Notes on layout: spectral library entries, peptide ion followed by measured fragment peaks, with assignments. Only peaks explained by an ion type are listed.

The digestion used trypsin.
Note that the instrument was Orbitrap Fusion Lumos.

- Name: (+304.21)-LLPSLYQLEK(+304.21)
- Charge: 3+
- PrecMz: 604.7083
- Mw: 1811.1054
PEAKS
    136.076|647 [Imm-Y]
    280.166|36 [int(LPS-H2O)]
    281.679|29 [y2-H2O^2]
    292.129|165 [int(YQ)]
    298.176|30 [int(LPS)]
    305.214|71 [cleaved tag]
    353.182|11 [int(QLE-H2O)]
    371.191|14 [int(QLE)]
    390.304|59 [a1]
    402.251|91 [y4-H2O^2]
    405.214|25 [int(LYQ)]
    418.299|406 [b1]
    451.320|545 [y1]
    503.389|34 [a2]
    531.383|999 [b2]
    562.352|130 [y2-H2O]
    580.363|787 [y2]
    589.297|25 [int(PSLYQ)]
    675.437|13 [y3-H2O]
    687.471|47 [a4]
    693.447|487 [y3]
    697.457|494 [b4-H2O]
    715.468|600 [b4]
    800.557|176 [a5]
    803.493|26 [y4-H2O]
    804.479|170 [y4-NH3]
    810.541|179 [b5-H2O]
    821.505|113 [y4]
    828.551|722 [b5]
    963.619|30 [a6]
    984.570|23 [y5]
    991.613|145 [b6]
    1119.672|29 [b7]
Chance of being right: 99%